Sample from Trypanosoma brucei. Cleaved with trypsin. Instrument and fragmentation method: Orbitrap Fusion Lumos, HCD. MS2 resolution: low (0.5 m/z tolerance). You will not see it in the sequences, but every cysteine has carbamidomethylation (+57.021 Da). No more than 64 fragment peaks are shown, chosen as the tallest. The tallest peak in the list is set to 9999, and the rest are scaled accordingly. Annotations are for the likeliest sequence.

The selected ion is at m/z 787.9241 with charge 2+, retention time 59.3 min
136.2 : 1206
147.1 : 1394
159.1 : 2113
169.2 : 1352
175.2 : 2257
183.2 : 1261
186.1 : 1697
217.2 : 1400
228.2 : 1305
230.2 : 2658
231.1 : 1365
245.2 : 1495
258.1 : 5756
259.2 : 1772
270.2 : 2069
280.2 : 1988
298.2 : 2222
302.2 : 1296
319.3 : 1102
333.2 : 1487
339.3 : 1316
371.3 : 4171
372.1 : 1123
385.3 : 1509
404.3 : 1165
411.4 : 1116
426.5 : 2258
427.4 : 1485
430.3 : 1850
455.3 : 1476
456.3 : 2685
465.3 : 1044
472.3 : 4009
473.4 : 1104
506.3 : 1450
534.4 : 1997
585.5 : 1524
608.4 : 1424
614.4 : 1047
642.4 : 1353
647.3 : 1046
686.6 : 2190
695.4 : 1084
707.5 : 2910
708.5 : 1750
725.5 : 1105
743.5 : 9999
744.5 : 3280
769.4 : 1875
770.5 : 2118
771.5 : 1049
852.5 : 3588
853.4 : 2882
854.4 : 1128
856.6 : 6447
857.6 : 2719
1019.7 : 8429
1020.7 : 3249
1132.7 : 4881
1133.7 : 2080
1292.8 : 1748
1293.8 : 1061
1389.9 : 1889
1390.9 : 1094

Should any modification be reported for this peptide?
No, there is none to report.

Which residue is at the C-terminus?
Arginine (R).

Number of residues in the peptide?
Residues: 14.

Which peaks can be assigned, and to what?
imm(Y) = 136.2, b2-NH3 = 169.2, y1 = 175.2, b2 = 186.1, y2-NH3 = 245.2, y4-NH3 = 455.3, y4 = 472.3, y4 M+1 = 473.4, y5 = 585.5, y6 = 686.6, y12++ = 695.4, y7-H2O = 725.5, y7 = 743.5, y7 M+1 = 744.5, y8 = 856.6, y8 M+1 = 857.6, y9 = 1019.7, y9 M+1 = 1020.7, y10 = 1132.7, y10 M+1 = 1133.7, y11 = 1292.8, y11 M+1 = 1293.8, y12 = 1389.9, y12 M+1 = 1390.9

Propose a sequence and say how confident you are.
#1 ANPCLYLGTLPLSR (confidence 99%)

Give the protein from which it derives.
Cilia- and flagella-associated protein 206 (Tb10.6k15.1760, Q38A96), residues 768 to 781.